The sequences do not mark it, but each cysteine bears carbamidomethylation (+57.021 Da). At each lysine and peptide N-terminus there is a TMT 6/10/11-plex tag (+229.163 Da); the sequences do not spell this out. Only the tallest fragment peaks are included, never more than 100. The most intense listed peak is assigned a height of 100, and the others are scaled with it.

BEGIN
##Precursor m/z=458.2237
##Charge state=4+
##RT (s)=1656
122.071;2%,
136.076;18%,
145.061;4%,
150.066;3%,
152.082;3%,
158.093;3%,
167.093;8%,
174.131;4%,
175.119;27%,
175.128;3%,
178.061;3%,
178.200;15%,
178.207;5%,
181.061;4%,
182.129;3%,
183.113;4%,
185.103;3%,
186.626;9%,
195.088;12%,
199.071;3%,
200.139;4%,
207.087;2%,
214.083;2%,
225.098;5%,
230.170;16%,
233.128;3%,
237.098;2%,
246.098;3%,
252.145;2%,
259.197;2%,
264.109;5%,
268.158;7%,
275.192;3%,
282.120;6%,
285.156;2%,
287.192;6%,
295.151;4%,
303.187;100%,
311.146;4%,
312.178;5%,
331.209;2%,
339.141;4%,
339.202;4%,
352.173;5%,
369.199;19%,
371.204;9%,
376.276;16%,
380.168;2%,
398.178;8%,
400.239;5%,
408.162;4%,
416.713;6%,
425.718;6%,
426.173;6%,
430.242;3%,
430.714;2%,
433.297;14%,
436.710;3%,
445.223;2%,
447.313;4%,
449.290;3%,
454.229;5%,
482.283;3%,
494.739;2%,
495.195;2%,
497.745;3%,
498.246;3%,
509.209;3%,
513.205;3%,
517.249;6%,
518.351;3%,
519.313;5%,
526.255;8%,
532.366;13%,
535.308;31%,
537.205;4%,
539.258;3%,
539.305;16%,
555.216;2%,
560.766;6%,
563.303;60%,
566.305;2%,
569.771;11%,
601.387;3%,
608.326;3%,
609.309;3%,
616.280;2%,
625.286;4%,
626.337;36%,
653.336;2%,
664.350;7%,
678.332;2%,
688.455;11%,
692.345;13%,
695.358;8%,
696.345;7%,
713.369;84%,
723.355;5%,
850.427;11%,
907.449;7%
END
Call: GP(ox)YESGSGHSSGLGHR
ID confidence: 0.70
Precursor neutral mass: 1828.866 Da
Fragment ions: 136.076 = immonium Y, 145.061 = internal SG, 158.093 = y1-17, 167.093 = internal GH-28, 175.119 = y1, 185.103 = y3(2+), 195.088 = internal GH, 207.087 = internal HS-18, 225.098 = internal HS, 230.170 = whole tag, 259.197 = a1, 264.109 = internal SGH-18, 282.120 = internal SGH, 287.192 = b1, 295.151 = y2-17, 312.178 = y2, 339.141 = internal GSGH, 352.173 = y3-17, 369.199 = y3, 400.239 = b2, 416.713 = y8-18(2+), 425.718 = y8(2+), 445.223 = y9-18(2+), 454.229 = y9(2+), 482.283 = y4, 497.745 = y10(2+), 498.246 = y10(2+) iso1, 517.249 = y11-18(2+), 526.255 = y11(2+), 535.308 = a3, 539.305 = y5, 560.766 = y12-18(2+), 563.303 = b3, 569.771 = y12(2+), 608.326 = y6-18, 609.309 = y6-17, 625.286 = y13-18(2+), 626.337 = y6, 664.350 = a4, 692.345 = b4, 695.358 = y7-18, 696.345 = y7-17, 713.369 = y7, 850.427 = y8, 907.449 = y9

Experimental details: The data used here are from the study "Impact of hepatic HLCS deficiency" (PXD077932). Species: Mus musculus. Recorded for this sample: run type: fraction series; material: liver; genotype: Hlcs floxed; time: 24 h fasted; tmt mix: eGFP-injected control and iCre-injected Hlcs liver knockout; fraction: 19. Protein cleavage by trypsin. MS/MS on Orbitrap Fusion Lumos, fragmentation by HCD.